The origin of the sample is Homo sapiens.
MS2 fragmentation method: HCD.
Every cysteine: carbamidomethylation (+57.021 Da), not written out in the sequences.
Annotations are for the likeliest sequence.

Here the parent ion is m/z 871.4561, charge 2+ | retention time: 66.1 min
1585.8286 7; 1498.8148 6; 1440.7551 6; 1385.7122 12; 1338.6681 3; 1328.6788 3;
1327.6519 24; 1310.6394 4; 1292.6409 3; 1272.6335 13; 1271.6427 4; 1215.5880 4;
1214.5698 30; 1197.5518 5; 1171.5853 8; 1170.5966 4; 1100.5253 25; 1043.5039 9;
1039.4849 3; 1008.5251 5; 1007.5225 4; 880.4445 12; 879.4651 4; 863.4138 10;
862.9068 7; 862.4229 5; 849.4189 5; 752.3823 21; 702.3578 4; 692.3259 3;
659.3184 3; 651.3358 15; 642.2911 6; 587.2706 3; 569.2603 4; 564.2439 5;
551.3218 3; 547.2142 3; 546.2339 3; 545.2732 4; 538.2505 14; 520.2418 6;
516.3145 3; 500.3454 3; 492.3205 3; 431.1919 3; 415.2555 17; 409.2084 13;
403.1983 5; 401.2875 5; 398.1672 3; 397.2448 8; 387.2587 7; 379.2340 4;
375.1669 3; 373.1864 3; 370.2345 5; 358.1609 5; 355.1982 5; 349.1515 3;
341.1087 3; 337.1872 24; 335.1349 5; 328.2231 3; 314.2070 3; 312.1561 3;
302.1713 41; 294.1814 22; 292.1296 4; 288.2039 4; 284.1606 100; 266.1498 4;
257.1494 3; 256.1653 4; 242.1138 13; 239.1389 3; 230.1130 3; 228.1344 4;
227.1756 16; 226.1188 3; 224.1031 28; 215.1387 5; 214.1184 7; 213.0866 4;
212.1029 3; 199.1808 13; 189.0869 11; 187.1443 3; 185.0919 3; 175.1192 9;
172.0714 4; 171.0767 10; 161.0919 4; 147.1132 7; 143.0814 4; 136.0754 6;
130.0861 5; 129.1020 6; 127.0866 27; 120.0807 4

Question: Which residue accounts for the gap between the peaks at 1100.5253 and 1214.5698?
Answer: The step is 114.0445; asparagine (N) has residue mass 114.0429 and matches it.

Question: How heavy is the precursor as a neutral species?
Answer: Multiplying (m/z − 1.00728) by 2 gives a neutral mass of 1740.898 Da.

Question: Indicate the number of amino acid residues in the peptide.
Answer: Residues: 15.

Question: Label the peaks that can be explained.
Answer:
immonium F	120.0807
y1-H2O	129.1020
y1-NH3	130.0861
immonium Y	136.0754
y1	147.1132
a2	161.0919
b2-H2O	171.0767
int NG	172.0714
int TL-CO	187.1443
b2	189.0869
int LL-CO	199.1808
int QT-H2O	212.1029
int TL	215.1387
int LL	227.1756
int LN	228.1344
int QT	230.1130
b3-H2O	284.1606
int YQ	292.1296
y2	294.1814
b3	302.1713
int TLL	328.2231
int NGY	335.1349
int GYQ	349.1515
int LED	358.1609
a4	387.2587
b4-H2O	397.2448
y3	409.2084
b4	415.2555
y4-H2O	520.2418
y4	538.2505
y5	651.3358
y6	752.3823
y7-H2O	862.4229
y7-NH3	863.4138
y7	880.4445
y8	1043.5039
y9	1100.5253
y10-NH3	1197.5518
y10	1214.5698
y11	1327.6519

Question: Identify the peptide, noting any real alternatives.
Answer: {"STLLLNGYQTLEDFK": 0.99}

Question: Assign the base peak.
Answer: m/z 284.1606, ion b3-H2O, the first 3 residues (STL), charge 1+ after loss of water.

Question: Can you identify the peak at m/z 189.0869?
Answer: Ion: b2. m/z: 189.0869. Corresponds to the first 2 residues (ST), charge 1+.

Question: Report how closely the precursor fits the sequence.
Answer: Calculation gives m/z 871.4540, hence an error of +2.4 ppm.